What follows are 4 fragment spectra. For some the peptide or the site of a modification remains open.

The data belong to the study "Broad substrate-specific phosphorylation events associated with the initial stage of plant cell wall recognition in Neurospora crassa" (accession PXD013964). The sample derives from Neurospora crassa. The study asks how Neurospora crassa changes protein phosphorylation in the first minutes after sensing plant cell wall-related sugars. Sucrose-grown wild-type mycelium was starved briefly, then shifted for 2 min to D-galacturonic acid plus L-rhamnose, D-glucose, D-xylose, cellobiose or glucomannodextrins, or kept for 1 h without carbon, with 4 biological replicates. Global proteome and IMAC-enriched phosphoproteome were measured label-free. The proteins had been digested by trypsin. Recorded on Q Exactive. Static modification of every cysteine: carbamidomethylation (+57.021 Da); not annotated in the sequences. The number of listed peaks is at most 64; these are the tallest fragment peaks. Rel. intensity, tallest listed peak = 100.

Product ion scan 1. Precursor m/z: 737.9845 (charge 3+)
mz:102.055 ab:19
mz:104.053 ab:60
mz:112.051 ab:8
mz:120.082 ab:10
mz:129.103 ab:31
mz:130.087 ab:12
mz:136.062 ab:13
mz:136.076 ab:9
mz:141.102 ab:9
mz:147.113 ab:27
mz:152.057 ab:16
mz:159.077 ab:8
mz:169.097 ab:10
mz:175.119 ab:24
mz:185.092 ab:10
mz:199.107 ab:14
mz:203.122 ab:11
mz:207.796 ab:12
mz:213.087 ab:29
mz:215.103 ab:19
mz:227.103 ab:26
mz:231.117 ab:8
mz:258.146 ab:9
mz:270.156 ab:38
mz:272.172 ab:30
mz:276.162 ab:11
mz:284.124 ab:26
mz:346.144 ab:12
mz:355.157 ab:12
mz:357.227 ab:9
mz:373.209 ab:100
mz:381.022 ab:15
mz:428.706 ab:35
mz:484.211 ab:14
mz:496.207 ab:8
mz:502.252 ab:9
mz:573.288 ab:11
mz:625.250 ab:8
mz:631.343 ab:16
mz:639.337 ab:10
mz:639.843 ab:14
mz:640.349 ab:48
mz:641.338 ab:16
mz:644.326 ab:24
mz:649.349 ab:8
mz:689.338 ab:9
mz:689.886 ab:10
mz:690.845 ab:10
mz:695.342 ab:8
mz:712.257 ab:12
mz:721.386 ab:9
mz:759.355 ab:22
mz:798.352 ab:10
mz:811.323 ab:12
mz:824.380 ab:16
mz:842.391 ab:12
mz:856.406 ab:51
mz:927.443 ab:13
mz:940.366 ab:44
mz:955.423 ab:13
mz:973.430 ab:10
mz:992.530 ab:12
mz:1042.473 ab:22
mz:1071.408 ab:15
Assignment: KATS[+79.9663]EDVEMVDAPDAAEPEK, probability 0.60; or KAT[+79.9663]SEDVEMVDAPDAAEPEK, probability 0.35
Peak identities (best match):
mz:102.055 ab:19 "E immonium"
mz:104.053 ab:60 "M immonium"
mz:112.051 ab:8 "?"
mz:120.082 ab:10 "?"
mz:129.103 ab:31 "y1-H2O"
mz:130.087 ab:12 "y1-NH3"
mz:136.062 ab:13 "?"
mz:136.076 ab:9 "?"
mz:141.102 ab:9 "internal AP-CO"
mz:147.113 ab:27 "y1"
mz:152.057 ab:16 "?"
mz:159.077 ab:8 "?"
mz:169.097 ab:10 "internal AP"
mz:175.119 ab:24 "?"
mz:185.092 ab:10 "internal PD-CO"
mz:199.107 ab:14 "internal EP-CO"
mz:203.122 ab:11 "internal MV-CO"
mz:207.796 ab:12 "?"
mz:213.087 ab:29 "internal PD"
mz:215.103 ab:19 "internal DV"
mz:227.103 ab:26 "internal EP"
mz:231.117 ab:8 "internal MV"
mz:258.146 ab:9 "y2-H2O"
mz:270.156 ab:38 "?"
mz:272.172 ab:30 "?"
mz:276.162 ab:11 "?"
mz:284.124 ab:26 "internal DAP"
mz:346.144 ab:12 "internal MVD"
mz:355.157 ab:12 "?"
mz:357.227 ab:9 "?"
mz:373.209 ab:100 "y3"
mz:381.022 ab:15 "?"
mz:428.706 ab:35 "y8^2"
mz:484.211 ab:14 "?"
mz:496.207 ab:8 "?"
mz:502.252 ab:9 "y4"
mz:573.288 ab:11 "y5"
mz:625.250 ab:8 "?"
mz:631.343 ab:16 "?"
mz:639.337 ab:10 "?"
mz:639.843 ab:14 "?"
mz:640.349 ab:48 "?"
mz:641.338 ab:16 "?"
mz:644.326 ab:24 "y6"
mz:649.349 ab:8 "?"
mz:689.338 ab:9 "?"
mz:689.886 ab:10 "?"
mz:690.845 ab:10 "?"
mz:695.342 ab:8 "?"
mz:712.257 ab:12 "b6"
mz:721.386 ab:9 "?"
mz:759.355 ab:22 "y7"
mz:798.352 ab:10 "?"
mz:811.323 ab:12 "b7"
mz:824.380 ab:16 "?"
mz:842.391 ab:12 "b8-H3PO4"
mz:856.406 ab:51 "y8"
mz:927.443 ab:13 "y9"
mz:940.366 ab:44 "b8"
mz:955.423 ab:13 "?"
mz:973.430 ab:10 "b9-H3PO4"
mz:992.530 ab:12 "?"
mz:1042.473 ab:22 "y10"
mz:1071.408 ab:15 "b9"

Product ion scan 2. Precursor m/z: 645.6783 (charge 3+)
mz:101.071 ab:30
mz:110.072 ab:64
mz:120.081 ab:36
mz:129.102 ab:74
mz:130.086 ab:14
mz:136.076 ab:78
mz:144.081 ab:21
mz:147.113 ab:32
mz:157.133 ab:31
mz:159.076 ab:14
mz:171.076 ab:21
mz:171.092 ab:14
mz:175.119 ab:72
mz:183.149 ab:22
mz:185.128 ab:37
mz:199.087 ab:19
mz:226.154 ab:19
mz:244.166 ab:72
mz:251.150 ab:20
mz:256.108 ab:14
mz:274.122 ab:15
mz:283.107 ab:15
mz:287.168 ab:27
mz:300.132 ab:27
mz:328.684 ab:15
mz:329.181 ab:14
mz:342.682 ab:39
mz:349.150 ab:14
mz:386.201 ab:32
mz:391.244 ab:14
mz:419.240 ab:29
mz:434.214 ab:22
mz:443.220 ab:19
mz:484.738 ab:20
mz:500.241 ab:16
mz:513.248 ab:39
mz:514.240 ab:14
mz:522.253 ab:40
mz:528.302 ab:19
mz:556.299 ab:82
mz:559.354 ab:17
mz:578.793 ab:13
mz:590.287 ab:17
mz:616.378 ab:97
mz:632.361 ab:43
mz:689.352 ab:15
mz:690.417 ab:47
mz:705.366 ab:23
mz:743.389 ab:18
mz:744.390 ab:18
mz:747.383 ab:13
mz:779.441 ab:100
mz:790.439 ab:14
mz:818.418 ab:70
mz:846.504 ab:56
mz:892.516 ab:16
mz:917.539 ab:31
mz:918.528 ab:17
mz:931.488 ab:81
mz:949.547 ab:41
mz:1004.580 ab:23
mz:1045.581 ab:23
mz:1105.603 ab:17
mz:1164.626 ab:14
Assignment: RVYHQSNTGLYGSALIR, probability 0.99
Chemical formula: C85H135N27O25
Calculated mass: 1934.0122 Da
Peak identities:
mz:101.071 ab:30 "Q immonium"
mz:110.072 ab:64 "H immonium"
mz:120.081 ab:36 "b2-NH3^2"
mz:129.102 ab:74 "?"
mz:130.086 ab:14 "?"
mz:136.076 ab:78 "Y immonium"
mz:144.081 ab:21 "?"
mz:147.113 ab:32 "?"
mz:157.133 ab:31 "internal AL-CO"
mz:159.076 ab:14 "internal TG"
mz:171.076 ab:21 "?"
mz:171.092 ab:14 "?"
mz:175.119 ab:72 "y1"
mz:183.149 ab:22 "?"
mz:185.128 ab:37 "internal AL"
mz:199.087 ab:19 "?"
mz:226.154 ab:19 "?"
mz:244.166 ab:72 "?"
mz:251.150 ab:20 "?"
mz:256.108 ab:14 "?"
mz:274.122 ab:15 "?"
mz:283.107 ab:15 "?"
mz:287.168 ab:27 "?"
mz:300.132 ab:27 "?"
mz:328.684 ab:15 "?"
mz:329.181 ab:14 "internal GSAL"
mz:342.682 ab:39 "b5^2"
mz:349.150 ab:14 "?"
mz:386.201 ab:32 "b6^2"
mz:391.244 ab:14 "a3"
mz:419.240 ab:29 "b3"
mz:434.214 ab:22 "b7-H2O^2"
mz:443.220 ab:19 "b7^2"
mz:484.738 ab:20 "b8-H2O^2"
mz:500.241 ab:16 "?"
mz:513.248 ab:39 "b9-H2O^2"
mz:514.240 ab:14 "?"
mz:522.253 ab:40 "b9^2"
mz:528.302 ab:19 "a4"
mz:556.299 ab:82 "b4"
mz:559.354 ab:17 "y5"
mz:578.793 ab:13 "b10^2"
mz:590.287 ab:17 "?"
mz:616.378 ab:97 "y6"
mz:632.361 ab:43 "?"
mz:689.352 ab:15 "?"
mz:690.417 ab:47 "?"
mz:705.366 ab:23 "?"
mz:743.389 ab:18 "?"
mz:744.390 ab:18 "?"
mz:747.383 ab:13 "?"
mz:779.441 ab:100 "y7"
mz:790.439 ab:14 "?"
mz:818.418 ab:70 "?"
mz:846.504 ab:56 "?"
mz:892.516 ab:16 "?"
mz:917.539 ab:31 "?"
mz:918.528 ab:17 "?"
mz:931.488 ab:81 "?"
mz:949.547 ab:41 "y9"
mz:1004.580 ab:23 "?"
mz:1045.581 ab:23 "?"
mz:1105.603 ab:17 "?"
mz:1164.626 ab:14 "?"

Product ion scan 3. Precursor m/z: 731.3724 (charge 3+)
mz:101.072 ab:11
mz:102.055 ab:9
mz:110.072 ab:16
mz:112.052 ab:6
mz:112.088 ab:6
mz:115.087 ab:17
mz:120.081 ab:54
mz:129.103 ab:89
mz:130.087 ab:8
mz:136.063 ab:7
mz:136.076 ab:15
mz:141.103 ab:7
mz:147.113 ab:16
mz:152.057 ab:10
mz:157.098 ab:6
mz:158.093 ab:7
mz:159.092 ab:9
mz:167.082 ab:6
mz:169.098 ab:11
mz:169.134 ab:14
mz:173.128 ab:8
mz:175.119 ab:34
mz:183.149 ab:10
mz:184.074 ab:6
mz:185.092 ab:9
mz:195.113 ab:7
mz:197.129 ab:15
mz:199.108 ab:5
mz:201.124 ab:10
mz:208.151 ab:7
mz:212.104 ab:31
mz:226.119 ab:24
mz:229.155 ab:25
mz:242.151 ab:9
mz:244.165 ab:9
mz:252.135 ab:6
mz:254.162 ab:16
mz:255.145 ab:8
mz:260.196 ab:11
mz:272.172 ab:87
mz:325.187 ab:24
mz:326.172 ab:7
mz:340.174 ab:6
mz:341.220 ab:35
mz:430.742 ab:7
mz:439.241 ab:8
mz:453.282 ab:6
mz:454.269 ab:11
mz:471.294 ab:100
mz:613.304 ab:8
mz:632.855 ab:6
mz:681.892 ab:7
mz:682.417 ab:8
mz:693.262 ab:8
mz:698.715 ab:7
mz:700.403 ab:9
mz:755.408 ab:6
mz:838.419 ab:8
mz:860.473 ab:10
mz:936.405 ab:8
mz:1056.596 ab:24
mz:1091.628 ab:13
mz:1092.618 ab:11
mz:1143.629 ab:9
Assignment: RNS[+79.9663]VSSPQISPVKPAFQNR, probability 0.60; or RNSVSS[+79.9663]PQISPVKPAFQNR, probability 0.20; or RNSVS[+79.9663]SPQISPVKPAFQNR, probability 0.10
Peak identities (best match):
mz:101.072 ab:11 "Q immonium"
mz:102.055 ab:9 "?"
mz:110.072 ab:16 "?"
mz:112.052 ab:6 "?"
mz:112.088 ab:6 "R-NH3 immonium"
mz:115.087 ab:17 "?"
mz:120.081 ab:54 "F immonium"
mz:129.103 ab:89 "?"
mz:130.087 ab:8 "?"
mz:136.063 ab:7 "?"
mz:136.076 ab:15 "?"
mz:141.103 ab:7 "?"
mz:147.113 ab:16 "?"
mz:152.057 ab:10 "?"
mz:157.098 ab:6 "?"
mz:158.093 ab:7 "y1-NH3"
mz:159.092 ab:9 "?"
mz:167.082 ab:6 "?"
mz:169.098 ab:11 "?"
mz:169.134 ab:14 "?"
mz:173.128 ab:8 "?"
mz:175.119 ab:34 "y1"
mz:183.149 ab:10 "?"
mz:184.074 ab:6 "?"
mz:185.092 ab:9 "?"
mz:195.113 ab:7 "?"
mz:197.129 ab:15 "?"
mz:199.108 ab:5 "?"
mz:201.124 ab:10 "?"
mz:208.151 ab:7 "?"
mz:212.104 ab:31 "?"
mz:226.119 ab:24 "?"
mz:229.155 ab:25 "?"
mz:242.151 ab:9 "?"
mz:244.165 ab:9 "?"
mz:252.135 ab:6 "?"
mz:254.162 ab:16 "?"
mz:255.145 ab:8 "?"
mz:260.196 ab:11 "?"
mz:272.172 ab:87 "?"
mz:325.187 ab:24 "?"
mz:326.172 ab:7 "?"
mz:340.174 ab:6 "b3-H3PO4"
mz:341.220 ab:35 "?"
mz:430.742 ab:7 "y7^2"
mz:439.241 ab:8 "b4-H3PO4"
mz:453.282 ab:6 "?"
mz:454.269 ab:11 "?"
mz:471.294 ab:100 "?"
mz:613.304 ab:8 "b6-H3PO4"
mz:632.855 ab:6 "?"
mz:681.892 ab:7 "?"
mz:682.417 ab:8 "?"
mz:693.262 ab:8 "?"
mz:698.715 ab:7 "precursor-H3PO4^3"
mz:700.403 ab:9 "?"
mz:755.408 ab:6 "?"
mz:838.419 ab:8 "b8-H3PO4"
mz:860.473 ab:10 "y7"
mz:936.405 ab:8 "b8"
mz:1056.596 ab:24 "y9"
mz:1091.628 ab:13 "?"
mz:1092.618 ab:11 "?"
mz:1143.629 ab:9 "y10"

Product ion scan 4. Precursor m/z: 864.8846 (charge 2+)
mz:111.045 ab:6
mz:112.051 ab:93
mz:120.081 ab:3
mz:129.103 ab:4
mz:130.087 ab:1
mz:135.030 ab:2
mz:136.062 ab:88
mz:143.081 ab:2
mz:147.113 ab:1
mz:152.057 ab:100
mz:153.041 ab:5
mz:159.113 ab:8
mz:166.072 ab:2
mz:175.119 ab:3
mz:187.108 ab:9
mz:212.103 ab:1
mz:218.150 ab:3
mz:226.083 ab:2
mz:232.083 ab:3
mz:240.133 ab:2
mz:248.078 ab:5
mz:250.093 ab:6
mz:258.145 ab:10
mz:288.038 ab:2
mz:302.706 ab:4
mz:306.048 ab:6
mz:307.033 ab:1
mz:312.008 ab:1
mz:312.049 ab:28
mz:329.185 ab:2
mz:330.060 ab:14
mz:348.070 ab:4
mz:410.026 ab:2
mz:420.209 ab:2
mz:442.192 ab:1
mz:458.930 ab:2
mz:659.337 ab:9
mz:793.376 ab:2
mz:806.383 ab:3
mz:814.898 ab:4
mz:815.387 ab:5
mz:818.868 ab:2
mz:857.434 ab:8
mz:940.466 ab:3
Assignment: SVAASTSST[+79.9663]PTPAASDAK, probability 0.60; or SVAASTSS[+79.9663]TPTPAASDAK, probability 0.15; or SVAASTS[+79.9663]STPTPAASDAK, probability 0.05
Peak identities (best match):
mz:111.045 ab:6 "?"
mz:112.051 ab:93 "?"
mz:120.081 ab:3 "?"
mz:129.103 ab:4 "y1-H2O"
mz:130.087 ab:1 "y1-NH3"
mz:135.030 ab:2 "?"
mz:136.062 ab:88 "?"
mz:143.081 ab:2 "?"
mz:147.113 ab:1 "y1"
mz:152.057 ab:100 "?"
mz:153.041 ab:5 "?"
mz:159.113 ab:8 "a2"
mz:166.072 ab:2 "?"
mz:175.119 ab:3 "?"
mz:187.108 ab:9 "b2"
mz:212.103 ab:1 "?"
mz:218.150 ab:3 "y2"
mz:226.083 ab:2 "?"
mz:232.083 ab:3 "?"
mz:240.133 ab:2 "b3-H2O"
mz:248.078 ab:5 "?"
mz:250.093 ab:6 "?"
mz:258.145 ab:10 "b3"
mz:288.038 ab:2 "?"
mz:302.706 ab:4 "?"
mz:306.048 ab:6 "?"
mz:307.033 ab:1 "?"
mz:312.008 ab:1 "?"
mz:312.049 ab:28 "?"
mz:329.185 ab:2 "b4"
mz:330.060 ab:14 "?"
mz:348.070 ab:4 "?"
mz:410.026 ab:2 "?"
mz:420.209 ab:2 "y4"
mz:442.192 ab:1 "?"
mz:458.930 ab:2 "?"
mz:659.337 ab:9 "y7"
mz:793.376 ab:2 "?"
mz:806.383 ab:3 "?"
mz:814.898 ab:4 "?"
mz:815.387 ab:5 "?"
mz:818.868 ab:2 "?"
mz:857.434 ab:8 "y9"
mz:940.466 ab:3 "y10-H3PO4"